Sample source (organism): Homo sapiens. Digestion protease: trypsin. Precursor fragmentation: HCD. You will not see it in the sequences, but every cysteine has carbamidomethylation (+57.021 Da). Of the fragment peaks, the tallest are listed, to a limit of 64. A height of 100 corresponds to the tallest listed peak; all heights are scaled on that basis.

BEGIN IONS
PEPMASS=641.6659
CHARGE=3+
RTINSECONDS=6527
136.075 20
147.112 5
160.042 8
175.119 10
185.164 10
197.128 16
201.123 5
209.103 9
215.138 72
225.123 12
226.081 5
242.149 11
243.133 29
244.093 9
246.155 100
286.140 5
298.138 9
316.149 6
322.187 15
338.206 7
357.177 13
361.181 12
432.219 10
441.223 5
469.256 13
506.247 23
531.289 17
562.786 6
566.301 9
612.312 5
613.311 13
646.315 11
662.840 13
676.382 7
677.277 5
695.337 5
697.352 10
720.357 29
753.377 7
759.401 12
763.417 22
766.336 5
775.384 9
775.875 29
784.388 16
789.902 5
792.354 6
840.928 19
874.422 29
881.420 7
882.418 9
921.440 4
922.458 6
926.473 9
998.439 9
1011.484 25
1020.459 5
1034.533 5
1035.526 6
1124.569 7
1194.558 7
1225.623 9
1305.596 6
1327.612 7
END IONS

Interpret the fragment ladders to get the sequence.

The neutral mass is 1921.976 Da for the 3+ precursor at m/z 641.6659.

y ions read from the C-terminal end; the starting point is water plus a proton (19.018):
y1 175.119: +156.101 = R
y2 246.155: +71.036 = A
y3 361.181: +115.026 = tentatively D
y4 432.219: +71.038 = A
y5 531.289: +99.070 = V
y6 646.315: +115.026 = D
y7 759.401: +113.086 = L/I
y8 874.422: +115.021 = D
y9 1011.484: +137.062 = H
y10 1124.569: +113.085 = L/I
y11 1225.623: +101.054 = T
Intact peptide (MH+) less the final y ion: 697.36 = a gap, left open

What the steps support is <gap 697.36>TLHDLDVA<gap 115.026>AR; they leave the rest open. Any L could be I.

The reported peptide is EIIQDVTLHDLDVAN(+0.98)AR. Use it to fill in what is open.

EIIQDV weighs 697.365, for the gap of 697.36.
N(+0.98) weighs 115.027, for the gap of 115.026.
The peptide's calculated mass is 1921.975 Da.

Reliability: firm
Annotation: 246.16 (y2); 215.14 (a2); 775.88 (y14-NH3(2+)); 243.13 (b2); 874.42 (y8); 720.36 (y13(2+)); 1011.48 (y9); 506.25 (y9(2+)); 840.93 (y15(2+)); 531.29 (y5); 784.39 (y14(2+)); 357.18 (IQD internal); 613.31 (y11(2+)); 662.84 (y12(2+)); 225.12 (b2-H2O); 759.40 (y7); 361.18 (y3); 646.32 (y6); 242.15 (IQ internal); 432.22 (y4); 175.12 (y1); 775.38 (y14-H2O(2+)); 1225.62 (y11); 244.09 (QD internal); 298.14 (DVT-H2O internal); 1124.57 (y10); 338.21 (b3-H2O); 562.79 (y10(2+)); 316.15 (DVT internal); 286.14 (DVA internal); 201.12 (VT internal)